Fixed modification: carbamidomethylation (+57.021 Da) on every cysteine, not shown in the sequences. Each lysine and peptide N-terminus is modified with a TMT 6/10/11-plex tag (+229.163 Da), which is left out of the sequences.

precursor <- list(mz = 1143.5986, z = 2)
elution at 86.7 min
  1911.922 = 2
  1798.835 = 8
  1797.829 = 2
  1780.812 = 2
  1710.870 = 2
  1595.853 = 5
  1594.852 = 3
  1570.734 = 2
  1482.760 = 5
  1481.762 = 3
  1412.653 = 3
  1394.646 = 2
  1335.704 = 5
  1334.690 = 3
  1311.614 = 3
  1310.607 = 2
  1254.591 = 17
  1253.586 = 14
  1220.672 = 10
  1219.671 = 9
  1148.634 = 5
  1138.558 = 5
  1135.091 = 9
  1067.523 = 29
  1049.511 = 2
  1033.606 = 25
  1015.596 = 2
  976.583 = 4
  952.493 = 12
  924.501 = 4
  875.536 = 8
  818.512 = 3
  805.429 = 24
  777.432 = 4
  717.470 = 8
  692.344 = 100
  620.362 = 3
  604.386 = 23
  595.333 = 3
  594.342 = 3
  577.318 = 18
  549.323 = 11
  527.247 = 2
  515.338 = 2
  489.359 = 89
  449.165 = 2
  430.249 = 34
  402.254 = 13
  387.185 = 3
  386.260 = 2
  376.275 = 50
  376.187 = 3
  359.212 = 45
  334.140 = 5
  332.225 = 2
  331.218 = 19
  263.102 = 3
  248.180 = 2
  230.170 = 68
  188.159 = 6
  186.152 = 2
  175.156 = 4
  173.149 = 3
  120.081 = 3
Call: EAFDLFDADGTGTIDIK
Chance of being right: 99%
PTMs: only the fixed ones | Elemental formula: C97[13C]8H162N20[15N]2O34 | Calculated mass: 2285.1833 Da | Precursor mass error: -0.3 ppm | Protein's organism: Mus musculus | Precursor neutral mass: 2285.183 Da | Order taken from the database: none
Fragment matches: 376.275 = y1 | 489.359 = y2 | 604.386 = y3 | 717.470 = y4 | 818.512 = y5 | 875.536 = y6 | 976.583 = y7 | 1033.606 = y8 | 1148.634 = y9 | 1219.671 = y10 | 1334.690 = y11 | 1481.762 = y12 | 1594.852 = y13 | 359.212 = b1 | 430.249 = b2 | 577.318 = b3 | 692.344 = b4 | 805.429 = b5 | 952.493 = b6 | 1067.523 = b7 | 1138.558 = b8 | 1253.586 = b9 | 1310.607 = b10 | 1797.829 = b15 | 1015.596 = y8-H2O | 1049.511 = b7-H2O | 331.218 = a1 | 402.254 = a2 | 549.323 = a3 | 777.432 = a5 | 924.501 = a6 | 1135.091 = precursor-NH3++ | 263.102 = int. FD | 334.140 = int. AFD | 376.187 = int. FDL | 387.185 = int. GTID | 449.165 = int. FDAD | 120.081 = imm. F | 230.170 = cleaved tag | 1220.672 = y10 13C | 1254.591 = b9 13C | 1311.614 = b10 13C | 1335.704 = y11 13C | 1482.760 = y12 13C | 1595.853 = y13 13C

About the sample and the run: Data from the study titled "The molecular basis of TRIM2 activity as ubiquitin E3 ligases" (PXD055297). The study covers Homo sapiens and Mus musculus. Sample details: method: TMT isobaric labelling, high pH reversed-phase fractionation, nanoLC-MS/MS DDA; fraction: fraction 11. Protease: trypsin. Tandem mass spectra were obtained by HCD.